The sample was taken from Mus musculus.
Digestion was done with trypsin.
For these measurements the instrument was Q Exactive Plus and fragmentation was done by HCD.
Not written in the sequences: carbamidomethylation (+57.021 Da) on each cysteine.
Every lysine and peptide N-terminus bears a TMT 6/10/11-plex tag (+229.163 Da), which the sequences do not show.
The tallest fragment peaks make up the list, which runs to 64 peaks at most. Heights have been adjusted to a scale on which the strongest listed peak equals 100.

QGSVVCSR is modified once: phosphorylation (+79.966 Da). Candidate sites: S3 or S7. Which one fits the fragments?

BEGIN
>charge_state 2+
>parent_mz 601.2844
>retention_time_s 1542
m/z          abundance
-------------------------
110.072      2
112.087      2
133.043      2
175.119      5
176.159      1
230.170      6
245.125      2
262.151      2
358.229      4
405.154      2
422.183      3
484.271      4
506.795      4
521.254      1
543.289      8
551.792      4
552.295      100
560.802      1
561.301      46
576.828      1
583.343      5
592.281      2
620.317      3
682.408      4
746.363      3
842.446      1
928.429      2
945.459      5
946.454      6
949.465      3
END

Modified at S3: QGS(ph)VVCSR. Ion(s) y(2) at 262.151, y(3) at 422.183 and y(5) at 620.317: match for S3, no match for S7.

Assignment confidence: 99%
Explained peaks: 112.087: R-NH3 immonium; 133.043: C(cam) immonium; 175.119: y(1); 230.170: tag ion; 245.125: y(2)-NH3; 262.151: y(2); 358.229: b(1); 405.154: y(3)-NH3; 422.183: y(3); 484.271: b(3)-H3PO4; 521.254: y(4); 552.295: parent-H3PO4++; 583.343: b(4)-H3PO4; 592.281: parent-H2O++; 620.317: y(5); 682.408: b(5)-H3PO4; 746.363: y(7)-H3PO4; 842.446: b(6)-H3PO4